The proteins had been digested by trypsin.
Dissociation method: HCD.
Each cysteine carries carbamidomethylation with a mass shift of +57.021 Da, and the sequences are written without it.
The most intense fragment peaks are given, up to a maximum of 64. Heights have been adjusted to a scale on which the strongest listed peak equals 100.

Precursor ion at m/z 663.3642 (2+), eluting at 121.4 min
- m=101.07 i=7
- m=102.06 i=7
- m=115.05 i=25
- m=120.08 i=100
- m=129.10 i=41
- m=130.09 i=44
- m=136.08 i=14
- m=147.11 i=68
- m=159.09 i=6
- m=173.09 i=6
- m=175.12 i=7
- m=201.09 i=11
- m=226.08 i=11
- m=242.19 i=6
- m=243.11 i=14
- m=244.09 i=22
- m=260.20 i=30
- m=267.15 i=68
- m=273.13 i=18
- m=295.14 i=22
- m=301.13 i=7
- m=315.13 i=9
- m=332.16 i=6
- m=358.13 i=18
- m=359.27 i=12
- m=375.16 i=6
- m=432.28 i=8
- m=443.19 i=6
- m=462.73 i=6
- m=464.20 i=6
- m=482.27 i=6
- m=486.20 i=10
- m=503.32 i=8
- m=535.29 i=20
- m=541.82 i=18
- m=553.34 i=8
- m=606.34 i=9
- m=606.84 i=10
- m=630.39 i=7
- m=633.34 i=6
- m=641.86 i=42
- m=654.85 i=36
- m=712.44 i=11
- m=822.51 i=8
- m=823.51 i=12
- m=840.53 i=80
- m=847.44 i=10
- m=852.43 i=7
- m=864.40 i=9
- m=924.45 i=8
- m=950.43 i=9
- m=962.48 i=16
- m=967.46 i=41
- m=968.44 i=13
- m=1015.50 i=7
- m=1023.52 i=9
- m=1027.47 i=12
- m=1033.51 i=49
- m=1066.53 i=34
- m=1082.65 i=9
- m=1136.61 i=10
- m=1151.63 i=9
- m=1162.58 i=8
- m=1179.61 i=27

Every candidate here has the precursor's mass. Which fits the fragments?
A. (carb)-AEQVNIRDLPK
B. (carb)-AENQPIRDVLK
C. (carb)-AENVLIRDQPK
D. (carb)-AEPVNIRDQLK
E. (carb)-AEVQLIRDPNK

Which one? B, (carb)-AENQPIRDVLK.

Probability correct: 0.99
Assignments:
* 147.11 = y_1+
* 260.20 = y_2+
* 359.27 = y_3+
* 630.39 = y_5+
* 840.53 = y_7+
* 541.82 = y_9++
* 606.34 = y_10++
* 115.05 = b_1+
* 244.09 = b_2+
* 358.13 = b_3+
* 486.20 = b_4+
* 852.43 = b_7+
* 967.46 = b_8+
* 1066.53 = b_9+
* 1179.61 = b_10+
* 129.10 = y_1-H2O+
* 130.09 = y_1-NH3+
* 242.19 = y_2-H2O+
* 823.51 = y_7-NH3+
* 226.08 = b_2-H2O+
* 950.43 = b_8-NH3+
* 1162.58 = b_10-NH3+
* 1151.63 = a_10+
* 654.85 = precursor-NH3++
* 243.11 = int. NQ
* 482.27 = int. PIRD
* 101.07 = immonium Q
* 102.06 = immonium E